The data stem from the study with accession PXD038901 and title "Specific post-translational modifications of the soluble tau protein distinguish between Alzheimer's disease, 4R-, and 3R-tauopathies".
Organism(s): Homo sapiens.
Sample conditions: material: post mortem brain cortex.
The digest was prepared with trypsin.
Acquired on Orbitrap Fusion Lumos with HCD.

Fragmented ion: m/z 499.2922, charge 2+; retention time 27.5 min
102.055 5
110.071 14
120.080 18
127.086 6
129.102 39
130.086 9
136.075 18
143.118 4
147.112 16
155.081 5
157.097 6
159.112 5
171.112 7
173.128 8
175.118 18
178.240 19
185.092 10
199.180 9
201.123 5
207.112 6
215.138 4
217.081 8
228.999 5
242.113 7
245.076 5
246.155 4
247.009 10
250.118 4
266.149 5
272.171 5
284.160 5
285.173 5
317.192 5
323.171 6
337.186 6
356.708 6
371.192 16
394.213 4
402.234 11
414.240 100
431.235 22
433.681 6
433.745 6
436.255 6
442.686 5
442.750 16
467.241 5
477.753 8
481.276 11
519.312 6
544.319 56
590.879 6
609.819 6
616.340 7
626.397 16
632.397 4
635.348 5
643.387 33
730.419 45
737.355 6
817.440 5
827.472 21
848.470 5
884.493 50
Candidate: IGPSVLNAAR
P(correct): 99%
Mods: none; Elemental formula: C43H76N14O13; Theoretical neutral mass: 996.5716 Da; Precursor mass error: -1.8 ppm; Bond coverage: 9 of 9; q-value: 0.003; Species: Homo sapiens; Specificity: one end was not made by the enzyme
Marked peaks:
414.240  y8^2
544.319  y5
884.493  y9
730.419  y7
643.387  y6
431.235  y4
827.472  y8
175.118  y1
442.750  y9^2
185.092  int. PS
242.113  int. GPS
171.112  b2
127.086  int. GP-CO
356.708  y7-H2O^2
436.255  b5-H2O
337.186  b4-H2O
157.097  int. PS-CO
433.745  y9-H2O^2
266.149  int. PSV-H2O
284.160  int. PSV
155.081  int. GP
317.192  y3
143.118  a2
246.155  y2